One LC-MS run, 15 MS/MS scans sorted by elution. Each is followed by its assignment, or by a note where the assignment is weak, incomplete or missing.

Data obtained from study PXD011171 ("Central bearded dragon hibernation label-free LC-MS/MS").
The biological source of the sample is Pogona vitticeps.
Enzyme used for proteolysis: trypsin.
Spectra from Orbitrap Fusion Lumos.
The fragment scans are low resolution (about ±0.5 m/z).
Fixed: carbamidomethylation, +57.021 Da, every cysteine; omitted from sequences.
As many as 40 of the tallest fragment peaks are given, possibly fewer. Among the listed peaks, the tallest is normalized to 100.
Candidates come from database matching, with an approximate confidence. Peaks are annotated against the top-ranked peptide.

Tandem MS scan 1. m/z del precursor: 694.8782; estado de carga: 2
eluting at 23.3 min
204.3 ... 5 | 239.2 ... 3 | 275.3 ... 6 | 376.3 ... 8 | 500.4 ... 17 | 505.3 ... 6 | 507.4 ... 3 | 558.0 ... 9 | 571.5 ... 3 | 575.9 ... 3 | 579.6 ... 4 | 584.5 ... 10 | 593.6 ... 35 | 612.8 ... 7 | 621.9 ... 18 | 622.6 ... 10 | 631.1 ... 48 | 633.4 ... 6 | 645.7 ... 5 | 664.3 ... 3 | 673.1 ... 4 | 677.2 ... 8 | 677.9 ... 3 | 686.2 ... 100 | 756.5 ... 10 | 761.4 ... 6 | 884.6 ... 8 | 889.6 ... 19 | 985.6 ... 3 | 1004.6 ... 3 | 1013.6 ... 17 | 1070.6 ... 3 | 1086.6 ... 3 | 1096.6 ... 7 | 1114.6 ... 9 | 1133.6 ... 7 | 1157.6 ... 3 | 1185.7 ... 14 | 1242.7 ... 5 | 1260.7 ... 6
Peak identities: -
Candidate: no peptide assigned

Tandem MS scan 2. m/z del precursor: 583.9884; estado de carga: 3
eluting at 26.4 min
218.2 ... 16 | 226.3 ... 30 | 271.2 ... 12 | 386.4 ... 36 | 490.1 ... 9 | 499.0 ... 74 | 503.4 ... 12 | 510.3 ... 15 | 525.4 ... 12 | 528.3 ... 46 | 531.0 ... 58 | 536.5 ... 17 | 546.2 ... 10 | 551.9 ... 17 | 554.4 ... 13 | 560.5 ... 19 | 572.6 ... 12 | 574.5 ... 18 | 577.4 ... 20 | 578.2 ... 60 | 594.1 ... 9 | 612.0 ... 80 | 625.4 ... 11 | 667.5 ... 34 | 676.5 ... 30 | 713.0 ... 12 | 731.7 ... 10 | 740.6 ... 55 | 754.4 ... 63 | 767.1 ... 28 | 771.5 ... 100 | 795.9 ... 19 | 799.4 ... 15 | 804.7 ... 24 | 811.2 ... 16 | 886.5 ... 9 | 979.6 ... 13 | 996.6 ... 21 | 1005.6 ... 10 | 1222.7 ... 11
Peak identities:
754.4 y6
979.6 y8 +PK
676.5 y11++ +RTD
771.5 b7
386.4 b7++
996.6 b9 +PK
499.0 b9++
667.5 y11-H2O++
490.1 b9-H2O++ or y8++
578.2 parent-H2O+++
Candidate: TLLARTDPKDSITYR
Conf.: 25%

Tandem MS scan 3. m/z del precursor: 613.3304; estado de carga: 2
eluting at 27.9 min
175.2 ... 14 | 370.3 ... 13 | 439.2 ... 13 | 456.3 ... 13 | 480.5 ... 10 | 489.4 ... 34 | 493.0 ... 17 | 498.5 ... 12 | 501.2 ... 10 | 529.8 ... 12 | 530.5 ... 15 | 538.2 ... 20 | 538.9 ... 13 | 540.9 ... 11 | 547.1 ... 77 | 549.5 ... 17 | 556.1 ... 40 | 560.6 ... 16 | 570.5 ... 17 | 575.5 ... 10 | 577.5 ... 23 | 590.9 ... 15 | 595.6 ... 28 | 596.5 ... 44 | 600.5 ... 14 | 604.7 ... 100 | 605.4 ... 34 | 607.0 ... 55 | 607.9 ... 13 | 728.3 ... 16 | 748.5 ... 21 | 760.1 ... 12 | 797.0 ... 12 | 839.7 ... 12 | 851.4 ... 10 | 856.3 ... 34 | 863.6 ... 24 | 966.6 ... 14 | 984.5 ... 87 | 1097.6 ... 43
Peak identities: -
Candidate: no confident match

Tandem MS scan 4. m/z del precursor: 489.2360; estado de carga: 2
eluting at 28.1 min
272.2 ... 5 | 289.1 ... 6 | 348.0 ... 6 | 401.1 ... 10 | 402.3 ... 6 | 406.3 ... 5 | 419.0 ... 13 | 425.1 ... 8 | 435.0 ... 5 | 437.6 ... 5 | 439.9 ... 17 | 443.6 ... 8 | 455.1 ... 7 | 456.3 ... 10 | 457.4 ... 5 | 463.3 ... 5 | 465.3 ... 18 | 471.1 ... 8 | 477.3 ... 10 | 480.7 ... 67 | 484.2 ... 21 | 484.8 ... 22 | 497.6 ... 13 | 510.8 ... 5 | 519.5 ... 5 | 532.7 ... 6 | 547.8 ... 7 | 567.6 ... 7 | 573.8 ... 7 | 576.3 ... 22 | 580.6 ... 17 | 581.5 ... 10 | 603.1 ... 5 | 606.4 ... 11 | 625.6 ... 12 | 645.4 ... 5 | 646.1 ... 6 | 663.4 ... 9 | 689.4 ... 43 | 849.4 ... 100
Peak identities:
576.3 y5
689.4 y6 +I
849.4 y7 +C
289.1 b2 +KC
480.7 parent-H2O++
Candidate: KCISCGPR
Conf.: 65%

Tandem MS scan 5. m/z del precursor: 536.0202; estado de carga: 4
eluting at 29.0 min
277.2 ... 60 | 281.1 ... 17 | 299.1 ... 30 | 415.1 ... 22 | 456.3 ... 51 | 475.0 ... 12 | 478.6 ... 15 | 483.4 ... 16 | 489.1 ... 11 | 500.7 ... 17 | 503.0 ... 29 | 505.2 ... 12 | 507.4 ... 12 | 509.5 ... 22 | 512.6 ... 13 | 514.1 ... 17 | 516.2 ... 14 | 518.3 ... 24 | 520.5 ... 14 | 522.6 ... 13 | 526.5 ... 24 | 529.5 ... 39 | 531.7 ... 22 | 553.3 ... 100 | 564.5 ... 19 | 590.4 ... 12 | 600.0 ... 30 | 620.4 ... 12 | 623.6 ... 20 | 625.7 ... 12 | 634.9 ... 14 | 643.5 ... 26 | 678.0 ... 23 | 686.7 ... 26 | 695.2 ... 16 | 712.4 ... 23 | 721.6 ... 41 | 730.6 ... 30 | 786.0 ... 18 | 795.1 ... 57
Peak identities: -
Candidate: no peptide assigned

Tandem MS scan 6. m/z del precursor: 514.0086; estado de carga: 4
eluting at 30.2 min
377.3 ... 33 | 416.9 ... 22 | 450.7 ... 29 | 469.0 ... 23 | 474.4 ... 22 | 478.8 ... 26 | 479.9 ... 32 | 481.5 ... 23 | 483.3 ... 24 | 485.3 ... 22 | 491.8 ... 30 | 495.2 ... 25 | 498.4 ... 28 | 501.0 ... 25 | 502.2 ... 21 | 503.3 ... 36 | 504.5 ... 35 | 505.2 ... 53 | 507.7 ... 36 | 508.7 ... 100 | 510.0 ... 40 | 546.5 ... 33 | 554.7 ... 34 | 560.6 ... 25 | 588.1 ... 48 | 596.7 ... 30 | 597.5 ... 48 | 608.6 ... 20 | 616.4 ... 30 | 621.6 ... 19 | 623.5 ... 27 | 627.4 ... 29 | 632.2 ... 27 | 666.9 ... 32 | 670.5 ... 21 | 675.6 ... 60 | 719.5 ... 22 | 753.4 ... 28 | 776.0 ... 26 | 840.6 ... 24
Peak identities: -
Candidate: none found

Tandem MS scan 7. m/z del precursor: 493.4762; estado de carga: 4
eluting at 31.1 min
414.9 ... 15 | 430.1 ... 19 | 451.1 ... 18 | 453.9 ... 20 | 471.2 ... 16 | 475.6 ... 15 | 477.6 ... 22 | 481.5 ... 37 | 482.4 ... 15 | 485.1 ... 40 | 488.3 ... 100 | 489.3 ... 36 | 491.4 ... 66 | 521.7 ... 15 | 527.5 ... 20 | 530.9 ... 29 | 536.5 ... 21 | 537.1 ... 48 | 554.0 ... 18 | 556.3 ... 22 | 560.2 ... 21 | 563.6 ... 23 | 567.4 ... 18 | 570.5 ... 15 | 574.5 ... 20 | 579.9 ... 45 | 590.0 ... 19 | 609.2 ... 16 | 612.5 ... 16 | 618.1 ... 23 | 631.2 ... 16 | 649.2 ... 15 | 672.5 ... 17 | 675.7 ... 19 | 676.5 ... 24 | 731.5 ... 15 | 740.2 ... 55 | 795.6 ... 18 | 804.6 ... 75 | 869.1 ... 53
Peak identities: -
Candidate: not identified

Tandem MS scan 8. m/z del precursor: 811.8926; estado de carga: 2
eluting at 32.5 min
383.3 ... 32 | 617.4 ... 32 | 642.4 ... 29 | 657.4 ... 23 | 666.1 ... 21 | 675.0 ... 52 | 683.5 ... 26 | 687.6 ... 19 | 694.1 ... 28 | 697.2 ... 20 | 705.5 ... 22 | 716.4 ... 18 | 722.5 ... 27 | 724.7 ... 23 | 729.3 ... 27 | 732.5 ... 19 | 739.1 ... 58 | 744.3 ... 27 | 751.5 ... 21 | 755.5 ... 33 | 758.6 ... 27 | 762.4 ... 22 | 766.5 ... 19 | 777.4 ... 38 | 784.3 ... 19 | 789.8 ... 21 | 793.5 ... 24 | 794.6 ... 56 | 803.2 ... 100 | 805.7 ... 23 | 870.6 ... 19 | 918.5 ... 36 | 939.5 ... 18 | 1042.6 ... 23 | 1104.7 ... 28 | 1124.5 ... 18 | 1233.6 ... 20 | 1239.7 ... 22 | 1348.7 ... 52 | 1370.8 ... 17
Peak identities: -
Candidate: unidentified

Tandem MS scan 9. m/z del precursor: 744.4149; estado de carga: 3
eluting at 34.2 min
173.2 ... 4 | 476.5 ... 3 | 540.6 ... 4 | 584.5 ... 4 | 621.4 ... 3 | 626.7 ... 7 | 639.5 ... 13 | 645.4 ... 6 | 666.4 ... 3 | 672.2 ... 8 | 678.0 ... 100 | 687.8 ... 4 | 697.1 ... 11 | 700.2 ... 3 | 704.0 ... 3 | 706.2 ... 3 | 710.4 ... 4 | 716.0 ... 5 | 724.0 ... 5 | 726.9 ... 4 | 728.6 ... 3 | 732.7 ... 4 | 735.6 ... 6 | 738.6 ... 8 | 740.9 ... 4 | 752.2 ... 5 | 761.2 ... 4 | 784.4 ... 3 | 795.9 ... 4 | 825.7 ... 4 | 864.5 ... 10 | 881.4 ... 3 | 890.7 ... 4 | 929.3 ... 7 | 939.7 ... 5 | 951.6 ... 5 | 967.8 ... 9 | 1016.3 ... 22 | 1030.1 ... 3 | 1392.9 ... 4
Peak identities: -
Candidate: not identified

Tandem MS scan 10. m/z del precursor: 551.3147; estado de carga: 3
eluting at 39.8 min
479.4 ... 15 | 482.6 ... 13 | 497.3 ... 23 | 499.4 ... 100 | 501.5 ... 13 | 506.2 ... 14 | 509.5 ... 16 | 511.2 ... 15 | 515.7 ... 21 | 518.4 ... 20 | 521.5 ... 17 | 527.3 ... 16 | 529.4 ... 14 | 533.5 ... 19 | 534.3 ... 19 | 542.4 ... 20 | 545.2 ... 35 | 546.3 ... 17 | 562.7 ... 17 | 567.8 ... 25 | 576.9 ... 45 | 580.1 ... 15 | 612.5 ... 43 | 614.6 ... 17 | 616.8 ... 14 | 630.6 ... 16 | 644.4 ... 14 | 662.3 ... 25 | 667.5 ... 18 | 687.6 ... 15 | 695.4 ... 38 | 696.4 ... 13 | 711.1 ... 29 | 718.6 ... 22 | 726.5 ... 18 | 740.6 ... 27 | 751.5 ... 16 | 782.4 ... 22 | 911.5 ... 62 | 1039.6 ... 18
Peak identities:
782.4 y6
911.5 y7 +E
1039.6 y8 +Q
576.9 y9++ +L
545.2 parent-H2O+++
Candidate: WALELQERLQIPR
Conf.: 35%

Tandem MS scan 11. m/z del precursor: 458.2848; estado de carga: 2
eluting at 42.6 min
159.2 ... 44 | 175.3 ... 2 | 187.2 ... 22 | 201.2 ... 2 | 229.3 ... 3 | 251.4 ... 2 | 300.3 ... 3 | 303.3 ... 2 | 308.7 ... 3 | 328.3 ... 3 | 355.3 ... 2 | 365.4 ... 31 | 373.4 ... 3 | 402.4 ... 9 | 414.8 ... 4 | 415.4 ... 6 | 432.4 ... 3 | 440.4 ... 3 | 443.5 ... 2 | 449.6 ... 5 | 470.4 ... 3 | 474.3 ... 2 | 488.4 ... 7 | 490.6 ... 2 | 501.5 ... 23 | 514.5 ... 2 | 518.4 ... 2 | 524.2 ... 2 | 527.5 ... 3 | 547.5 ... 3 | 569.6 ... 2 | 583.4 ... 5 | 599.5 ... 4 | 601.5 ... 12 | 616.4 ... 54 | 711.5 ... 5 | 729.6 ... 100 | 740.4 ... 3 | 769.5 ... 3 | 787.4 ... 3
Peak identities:
303.3 y3 +VGK
616.4 y6 +ANK
729.6 y7 +I
365.4 y7++
187.2 b2 +SV
300.3 b3 +I
769.5 b8
159.2 a2
Candidate: SVIANKVGK
Conf.: 85%

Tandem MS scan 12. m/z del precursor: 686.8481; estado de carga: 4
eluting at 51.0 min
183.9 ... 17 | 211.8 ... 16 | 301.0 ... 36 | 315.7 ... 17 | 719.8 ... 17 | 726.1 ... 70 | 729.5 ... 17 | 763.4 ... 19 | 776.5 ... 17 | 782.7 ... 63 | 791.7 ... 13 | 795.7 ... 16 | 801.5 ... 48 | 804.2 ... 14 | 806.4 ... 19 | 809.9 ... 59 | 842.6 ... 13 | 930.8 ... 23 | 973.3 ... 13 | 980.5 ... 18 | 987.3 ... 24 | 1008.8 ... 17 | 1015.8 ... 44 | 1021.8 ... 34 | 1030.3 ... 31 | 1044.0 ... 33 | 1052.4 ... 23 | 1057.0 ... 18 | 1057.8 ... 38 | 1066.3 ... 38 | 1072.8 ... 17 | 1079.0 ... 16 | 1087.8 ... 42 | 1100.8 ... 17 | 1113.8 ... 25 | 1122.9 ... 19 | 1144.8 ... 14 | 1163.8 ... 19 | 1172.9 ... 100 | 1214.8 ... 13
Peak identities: -
Candidate: no reliable match

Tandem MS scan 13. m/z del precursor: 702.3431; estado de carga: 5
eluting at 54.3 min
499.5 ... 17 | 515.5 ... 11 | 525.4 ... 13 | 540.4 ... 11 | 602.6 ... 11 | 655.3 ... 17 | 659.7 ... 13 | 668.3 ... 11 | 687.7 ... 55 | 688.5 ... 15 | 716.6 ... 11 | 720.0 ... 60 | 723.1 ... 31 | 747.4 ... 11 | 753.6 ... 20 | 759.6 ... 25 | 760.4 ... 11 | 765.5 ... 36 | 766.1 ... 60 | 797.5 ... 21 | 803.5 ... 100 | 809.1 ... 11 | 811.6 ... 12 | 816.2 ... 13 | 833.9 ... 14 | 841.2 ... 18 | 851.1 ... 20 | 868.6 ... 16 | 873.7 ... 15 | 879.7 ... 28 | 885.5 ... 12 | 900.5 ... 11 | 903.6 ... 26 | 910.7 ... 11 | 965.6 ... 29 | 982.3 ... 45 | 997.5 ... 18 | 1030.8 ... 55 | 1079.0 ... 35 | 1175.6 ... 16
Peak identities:
900.5 y7
997.5 y8 +P
982.3 y18++
655.3 y18+++
1030.8 y19++ +P
687.7 y19+++
1079.0 y20++ +P
720.0 y20+++
753.6 y21+++ +T
Candidate: SLPAGDALYQSFTPPPASRAGEPLSPGCHSFHR
Conf.: 60%

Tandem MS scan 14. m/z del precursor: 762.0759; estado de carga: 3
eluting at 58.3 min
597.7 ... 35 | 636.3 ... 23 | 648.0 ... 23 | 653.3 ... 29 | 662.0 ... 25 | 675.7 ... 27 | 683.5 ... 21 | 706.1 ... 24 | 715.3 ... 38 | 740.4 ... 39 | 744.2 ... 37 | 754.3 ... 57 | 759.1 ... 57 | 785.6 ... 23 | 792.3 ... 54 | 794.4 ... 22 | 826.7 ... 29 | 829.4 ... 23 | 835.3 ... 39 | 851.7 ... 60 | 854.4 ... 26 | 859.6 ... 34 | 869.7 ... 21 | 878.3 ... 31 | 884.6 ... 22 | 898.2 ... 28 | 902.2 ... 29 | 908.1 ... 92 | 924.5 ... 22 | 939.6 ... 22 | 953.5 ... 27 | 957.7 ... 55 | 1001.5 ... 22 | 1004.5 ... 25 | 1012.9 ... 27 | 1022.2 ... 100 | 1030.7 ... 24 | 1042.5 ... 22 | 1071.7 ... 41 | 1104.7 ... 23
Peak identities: -
Candidate: unassigned

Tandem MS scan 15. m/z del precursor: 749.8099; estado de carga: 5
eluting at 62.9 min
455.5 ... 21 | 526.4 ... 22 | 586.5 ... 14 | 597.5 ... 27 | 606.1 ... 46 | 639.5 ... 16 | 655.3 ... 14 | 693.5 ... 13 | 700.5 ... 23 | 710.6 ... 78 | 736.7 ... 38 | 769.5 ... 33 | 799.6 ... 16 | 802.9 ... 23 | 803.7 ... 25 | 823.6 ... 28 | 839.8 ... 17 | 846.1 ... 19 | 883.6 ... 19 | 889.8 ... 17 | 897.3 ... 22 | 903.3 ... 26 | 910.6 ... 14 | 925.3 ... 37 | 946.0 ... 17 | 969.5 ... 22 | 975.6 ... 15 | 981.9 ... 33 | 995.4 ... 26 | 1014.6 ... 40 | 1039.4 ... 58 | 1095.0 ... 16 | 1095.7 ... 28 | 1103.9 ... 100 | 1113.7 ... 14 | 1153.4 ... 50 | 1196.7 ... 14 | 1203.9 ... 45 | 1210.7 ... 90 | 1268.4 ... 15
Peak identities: -
Candidate: no peptide assigned